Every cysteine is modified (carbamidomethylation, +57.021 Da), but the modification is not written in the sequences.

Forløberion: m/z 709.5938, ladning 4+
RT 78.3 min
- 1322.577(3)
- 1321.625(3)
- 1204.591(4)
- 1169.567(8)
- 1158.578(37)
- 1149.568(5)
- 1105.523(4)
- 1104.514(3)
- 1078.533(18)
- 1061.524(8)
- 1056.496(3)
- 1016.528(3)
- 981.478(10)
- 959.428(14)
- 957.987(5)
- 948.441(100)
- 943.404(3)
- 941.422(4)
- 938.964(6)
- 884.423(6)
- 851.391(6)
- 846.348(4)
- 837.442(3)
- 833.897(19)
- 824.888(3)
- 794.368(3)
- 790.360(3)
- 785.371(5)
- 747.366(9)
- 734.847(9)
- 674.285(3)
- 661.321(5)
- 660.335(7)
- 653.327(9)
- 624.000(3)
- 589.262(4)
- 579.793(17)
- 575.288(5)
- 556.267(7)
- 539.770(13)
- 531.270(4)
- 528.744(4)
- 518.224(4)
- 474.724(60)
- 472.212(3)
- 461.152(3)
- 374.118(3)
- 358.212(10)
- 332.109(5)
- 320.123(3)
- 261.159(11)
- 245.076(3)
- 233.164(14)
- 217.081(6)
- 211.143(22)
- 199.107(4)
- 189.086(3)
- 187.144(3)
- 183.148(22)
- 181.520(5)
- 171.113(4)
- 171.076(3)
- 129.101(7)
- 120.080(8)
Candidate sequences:
1. TDDEEAGKIPLPTFGDAPPHSPEWTK | firm, 99%
Mods: none
Chemical formula: C127H187N31O43
Bond coverage: 16 of 25
Protein's organism: Toxoplasma gondii
Ions assigned: 833.90 is y15^2+, 1078.53 is y9, 959.43 is b9, 539.77 is y9^2+, 981.48 is y8, 734.85 is y13^2+, 747.37 is y6, 120.08 is imm F, 1169.57 is b11, 660.34 is y5, 129.10 is y1-H2O, 556.27 is y15^3+, 884.42 is y7, 217.08 is b2, 938.96 is y17^2+, 575.29 is y10^2+, 1149.57 is y10, 785.37 is y14^2+, 332.11 is b3, 518.22 is int(PTFGD), 941.42 is b9-H2O, 846.35 is b8, 589.26 is int(PTFGDA), 528.74 is b10^2+, 189.09 is a2, 374.12 is int(DEE), 1321.63 is y12, 824.89 is y15-H2O^2+, 461.15 is b4, 320.12 is int(FGD)
Another precursor seems to contribute: IFPLPGGFEGEQK (2+), giving 261.16 is b2, 358.21 is b3, 794.37 is y7, 851.39 is y8, 948.44 is y9, 1061.52 is y10, 1158.58 is y11

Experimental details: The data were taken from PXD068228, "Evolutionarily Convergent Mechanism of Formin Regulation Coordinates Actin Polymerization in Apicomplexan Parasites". Biological source: Toxoplasma gondii ME49. Sample conditions: strain: ME49; extract: in-gel tryptic digest. Digestion enzyme: trypsin. Instrument used: Orbitrap Eclipse.